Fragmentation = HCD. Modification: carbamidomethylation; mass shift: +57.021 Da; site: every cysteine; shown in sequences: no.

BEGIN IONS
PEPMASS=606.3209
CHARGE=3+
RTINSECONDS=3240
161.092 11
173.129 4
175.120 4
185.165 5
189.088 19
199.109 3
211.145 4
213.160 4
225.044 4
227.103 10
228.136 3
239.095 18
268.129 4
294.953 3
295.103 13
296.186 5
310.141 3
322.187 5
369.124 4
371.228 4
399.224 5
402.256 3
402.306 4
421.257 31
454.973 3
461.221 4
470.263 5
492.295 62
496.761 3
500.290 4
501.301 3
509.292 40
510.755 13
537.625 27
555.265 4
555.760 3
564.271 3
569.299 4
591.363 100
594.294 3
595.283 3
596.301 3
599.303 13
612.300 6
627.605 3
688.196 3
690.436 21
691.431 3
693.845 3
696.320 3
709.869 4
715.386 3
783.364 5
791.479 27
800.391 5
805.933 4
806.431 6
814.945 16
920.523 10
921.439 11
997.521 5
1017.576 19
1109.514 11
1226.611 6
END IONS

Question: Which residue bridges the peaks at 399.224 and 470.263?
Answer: The observed gap, 71.039, agrees with the residue mass of alanine (A), 71.037.

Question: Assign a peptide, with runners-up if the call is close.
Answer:
- TSPIAENSPETVVAVFR - 0.99

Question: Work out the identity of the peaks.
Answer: 161.092 = a2; 175.120 = y1; 189.088 = b2; 199.109 = internal PE-CO; 211.145 = internal PI; 227.103 = internal PE; 268.129 = b3-H2O; 296.186 = y5²⁺; 322.187 = y2; 371.228 = a4; 399.224 = b4; 421.257 = y3; 470.263 = b5; 492.295 = y4; 500.290 = y9-H2O²⁺; 509.292 = y9²⁺; 591.363 = y5; 599.303 = b6; 612.300 = internal PIAENS; 690.436 = y6; 696.320 = b7-NH3; 709.869 = y13²⁺; 791.479 = y7; 805.933 = y15-H2O²⁺; 806.431 = y15-NH3²⁺; 814.945 = y15²⁺; 920.523 = y8; 1017.576 = y9; 1109.514 = b11-H2O

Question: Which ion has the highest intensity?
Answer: The peak at m/z 591.363 is y5: the last 5 residues (VAVFR), charge 1+.

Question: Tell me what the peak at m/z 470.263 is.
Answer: Peak at m/z 470.263, assigned b5: the first 5 residues (TSPIA), charge 1+.

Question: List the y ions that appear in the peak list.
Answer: y1, y2, y3, y4, y5, y6, y7, y8, y9, y13 and y15.

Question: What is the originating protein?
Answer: Protocadherin beta-7 (PCDHB7, Q9Y5E2), residues 353 to 369.